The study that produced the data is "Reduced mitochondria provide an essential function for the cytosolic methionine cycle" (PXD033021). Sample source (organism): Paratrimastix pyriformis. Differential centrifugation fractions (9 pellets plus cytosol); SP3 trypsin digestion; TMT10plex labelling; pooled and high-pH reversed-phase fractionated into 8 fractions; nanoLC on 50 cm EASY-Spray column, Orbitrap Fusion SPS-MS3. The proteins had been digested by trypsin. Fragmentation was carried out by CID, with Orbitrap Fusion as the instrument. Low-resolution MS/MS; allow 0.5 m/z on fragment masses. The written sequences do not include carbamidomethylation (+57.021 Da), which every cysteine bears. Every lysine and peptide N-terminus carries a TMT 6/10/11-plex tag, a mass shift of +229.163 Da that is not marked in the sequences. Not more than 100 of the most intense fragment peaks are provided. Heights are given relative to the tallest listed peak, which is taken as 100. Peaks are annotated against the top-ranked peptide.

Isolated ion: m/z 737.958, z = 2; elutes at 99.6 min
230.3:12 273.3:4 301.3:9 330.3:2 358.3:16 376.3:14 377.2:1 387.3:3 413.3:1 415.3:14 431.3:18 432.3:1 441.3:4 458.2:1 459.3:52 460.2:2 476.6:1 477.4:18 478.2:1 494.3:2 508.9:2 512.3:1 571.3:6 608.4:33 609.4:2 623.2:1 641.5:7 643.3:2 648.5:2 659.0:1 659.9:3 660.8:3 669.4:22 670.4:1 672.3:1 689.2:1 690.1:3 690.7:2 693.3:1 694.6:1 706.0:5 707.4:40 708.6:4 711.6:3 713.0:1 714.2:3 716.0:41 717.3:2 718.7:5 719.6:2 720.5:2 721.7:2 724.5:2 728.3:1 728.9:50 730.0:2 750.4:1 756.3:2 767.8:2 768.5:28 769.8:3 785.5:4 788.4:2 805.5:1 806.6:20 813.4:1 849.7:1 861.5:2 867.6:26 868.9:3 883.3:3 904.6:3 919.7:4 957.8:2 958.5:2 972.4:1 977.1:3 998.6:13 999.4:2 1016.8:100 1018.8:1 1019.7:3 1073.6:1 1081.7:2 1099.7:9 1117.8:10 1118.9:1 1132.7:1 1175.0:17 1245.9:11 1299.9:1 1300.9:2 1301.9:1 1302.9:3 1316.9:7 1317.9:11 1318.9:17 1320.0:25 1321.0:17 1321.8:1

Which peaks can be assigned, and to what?
273.3 a1; 301.3 b1; 358.3 b2; 376.3 y1; 377.2 y1+i; 431.3 a3; 441.3 b3-18; 459.3 b3; 460.2 b3+i; 477.4 y2; 478.2 y2+i; 608.4 y3; 609.4 y3+i; 641.5 a5; 669.4 b5; 670.4 b5+i; 707.4 y4; 728.9 prec-18^2; 768.5 b6; 806.6 y5; 867.6 b7; 919.7 y6; 998.6 b8; 1016.8 y7; 1099.7 b9; 1117.8 y8; 1118.9 y8+i

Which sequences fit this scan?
{"AGTPLVVMTK": "99%"}

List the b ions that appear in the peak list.
b1, b2, b3, b5, b6, b7, b8 and b9.